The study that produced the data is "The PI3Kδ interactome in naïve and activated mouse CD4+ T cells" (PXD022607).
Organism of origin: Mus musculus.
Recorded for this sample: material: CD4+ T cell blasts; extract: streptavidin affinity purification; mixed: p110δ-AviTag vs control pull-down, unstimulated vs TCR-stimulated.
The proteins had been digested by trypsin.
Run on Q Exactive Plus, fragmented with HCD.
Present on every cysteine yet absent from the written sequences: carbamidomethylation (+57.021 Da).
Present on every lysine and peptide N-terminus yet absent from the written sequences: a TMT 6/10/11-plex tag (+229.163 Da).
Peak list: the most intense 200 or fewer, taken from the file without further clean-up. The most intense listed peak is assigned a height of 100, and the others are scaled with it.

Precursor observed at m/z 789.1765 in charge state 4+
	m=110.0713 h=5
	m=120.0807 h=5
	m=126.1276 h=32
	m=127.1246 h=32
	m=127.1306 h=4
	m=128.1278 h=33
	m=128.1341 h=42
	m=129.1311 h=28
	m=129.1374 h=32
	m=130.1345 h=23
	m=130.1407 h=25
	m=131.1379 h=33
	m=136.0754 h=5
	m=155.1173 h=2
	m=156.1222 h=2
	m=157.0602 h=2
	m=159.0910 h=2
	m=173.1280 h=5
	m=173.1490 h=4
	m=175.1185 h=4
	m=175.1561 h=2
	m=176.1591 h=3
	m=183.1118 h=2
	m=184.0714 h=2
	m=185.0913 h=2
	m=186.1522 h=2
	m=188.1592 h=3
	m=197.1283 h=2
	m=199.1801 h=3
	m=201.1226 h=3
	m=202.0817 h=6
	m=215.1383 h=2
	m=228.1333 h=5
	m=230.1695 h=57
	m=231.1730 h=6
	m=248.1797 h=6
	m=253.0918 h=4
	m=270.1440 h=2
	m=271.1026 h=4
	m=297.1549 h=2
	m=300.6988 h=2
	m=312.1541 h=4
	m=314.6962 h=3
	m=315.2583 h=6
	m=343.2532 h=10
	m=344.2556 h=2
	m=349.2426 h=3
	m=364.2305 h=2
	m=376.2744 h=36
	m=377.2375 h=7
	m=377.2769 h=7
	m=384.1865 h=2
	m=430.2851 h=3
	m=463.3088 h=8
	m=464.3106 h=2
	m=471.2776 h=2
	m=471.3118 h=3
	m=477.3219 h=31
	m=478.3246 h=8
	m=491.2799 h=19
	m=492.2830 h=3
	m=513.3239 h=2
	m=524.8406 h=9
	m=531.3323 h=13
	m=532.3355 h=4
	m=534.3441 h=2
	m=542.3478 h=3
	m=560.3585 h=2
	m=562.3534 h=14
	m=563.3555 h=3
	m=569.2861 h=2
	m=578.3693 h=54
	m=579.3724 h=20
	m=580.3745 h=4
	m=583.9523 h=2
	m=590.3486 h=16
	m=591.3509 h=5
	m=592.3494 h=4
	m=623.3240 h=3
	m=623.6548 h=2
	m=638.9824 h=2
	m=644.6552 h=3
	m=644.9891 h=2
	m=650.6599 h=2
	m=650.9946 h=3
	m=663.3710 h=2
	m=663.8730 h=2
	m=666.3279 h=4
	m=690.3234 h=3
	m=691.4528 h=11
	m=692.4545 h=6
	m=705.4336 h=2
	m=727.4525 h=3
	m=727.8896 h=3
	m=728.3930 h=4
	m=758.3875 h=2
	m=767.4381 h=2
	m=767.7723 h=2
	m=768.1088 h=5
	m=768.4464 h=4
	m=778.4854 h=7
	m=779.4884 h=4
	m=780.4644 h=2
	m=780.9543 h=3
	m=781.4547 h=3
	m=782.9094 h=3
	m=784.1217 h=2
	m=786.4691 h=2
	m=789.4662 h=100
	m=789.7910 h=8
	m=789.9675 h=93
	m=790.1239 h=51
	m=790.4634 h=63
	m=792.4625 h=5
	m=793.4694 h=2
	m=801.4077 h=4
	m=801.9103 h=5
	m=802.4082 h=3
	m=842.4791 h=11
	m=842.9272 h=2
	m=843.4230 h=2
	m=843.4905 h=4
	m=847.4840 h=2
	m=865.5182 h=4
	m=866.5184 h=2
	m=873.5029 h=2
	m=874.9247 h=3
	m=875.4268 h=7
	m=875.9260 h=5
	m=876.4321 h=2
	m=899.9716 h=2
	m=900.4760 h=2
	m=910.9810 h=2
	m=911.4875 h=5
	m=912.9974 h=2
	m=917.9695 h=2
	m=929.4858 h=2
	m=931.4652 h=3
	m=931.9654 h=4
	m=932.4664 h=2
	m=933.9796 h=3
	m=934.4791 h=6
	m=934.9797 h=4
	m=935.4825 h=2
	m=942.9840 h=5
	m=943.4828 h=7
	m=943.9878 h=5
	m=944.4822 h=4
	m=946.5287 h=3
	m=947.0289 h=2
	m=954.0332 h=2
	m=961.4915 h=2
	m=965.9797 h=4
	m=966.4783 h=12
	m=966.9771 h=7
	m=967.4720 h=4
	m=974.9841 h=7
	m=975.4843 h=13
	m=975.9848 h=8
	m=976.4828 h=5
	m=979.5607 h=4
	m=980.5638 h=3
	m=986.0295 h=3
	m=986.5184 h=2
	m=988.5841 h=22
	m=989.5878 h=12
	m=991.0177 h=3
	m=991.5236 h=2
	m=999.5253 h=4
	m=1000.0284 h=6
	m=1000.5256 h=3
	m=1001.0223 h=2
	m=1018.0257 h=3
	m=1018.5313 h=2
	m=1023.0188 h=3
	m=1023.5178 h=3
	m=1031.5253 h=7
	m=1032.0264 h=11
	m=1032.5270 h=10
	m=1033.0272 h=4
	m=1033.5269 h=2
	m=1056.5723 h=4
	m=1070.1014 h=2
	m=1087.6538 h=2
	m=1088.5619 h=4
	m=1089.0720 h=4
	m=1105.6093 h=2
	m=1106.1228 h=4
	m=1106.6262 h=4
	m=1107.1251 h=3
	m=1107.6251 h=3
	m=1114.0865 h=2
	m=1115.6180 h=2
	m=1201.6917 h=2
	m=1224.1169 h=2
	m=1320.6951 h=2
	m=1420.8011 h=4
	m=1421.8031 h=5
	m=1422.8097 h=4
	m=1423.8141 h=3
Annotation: reporter ion at 126.1276, reporter ion at 127.1246, reporter ion at 127.1306, reporter ion at 128.1278, reporter ion at 128.1341, reporter ion at 129.1311, reporter ion at 129.1374, reporter ion at 130.1345, reporter ion at 130.1407, reporter ion at 131.1379, intact tag at 230.1695, intact tag+i at 231.1730, int PVD at 312.1541, a1 at 315.2583, b1 at 343.2532, b1+i at 344.2556, y1 at 376.2744, y1+i at 377.2769, b2 at 430.2851, y2 at 477.3219, y2+i at 478.3246, b3-H2O at 513.3239, b3 at 531.3323, b3+i at 532.3355, y3-H2O at 560.3585, y3 at 578.3693, y3+i at 579.3724, y3+2i at 580.3745, b10^2 at 663.3710, b10^2+i at 663.8730, y4 at 691.4528, y4+i at 692.4545, b5 at 727.4525, b11^2 at 727.8896, b11^2+i at 728.3930, y5 at 778.4854, y5+i at 779.4884, b12^2 at 801.4077, b12^2+i at 801.9103, b12^2+2i at 802.4082, b6 at 842.4791, y6 at 865.5182, y6+i at 866.5184, b13^2 at 874.9247, b14^2 at 931.4652, b14^2+i at 931.9654, b14^2+2i at 932.4664, b15-H2O^2 at 965.9797, b15-NH3^2 at 966.4783, b15-NH3^2+i at 966.9771, b15-NH3^2+2i at 967.4720, b15^2 at 974.9841, b15^2+i at 975.4843, b15^2+2i at 975.9848, b15^2+3i at 976.4828, y7 at 979.5607, y7+i at 980.5638, b16-NH3^2 at 1023.0188, b16-NH3^2+i at 1023.5178, b16^2 at 1031.5253, b16^2+i at 1032.0264, b16^2+2i at 1032.5270, b16^2+3i at 1033.0272
Call: ISTPVDVNNREM(ox)M(ox)LSIINSSITTK
Est. probability: 99%
Modifications: oxidation on M12 and oxidation on M13 | Formula: C128[13C]8H235N33[15N]2O45S2 | Precursor mass error: -1.8 ppm | Intensity explained: 48% | Bond coverage: 19 of 23 | Species: Mus musculus | Order not shown by the fragments: P4-V5, V7-R10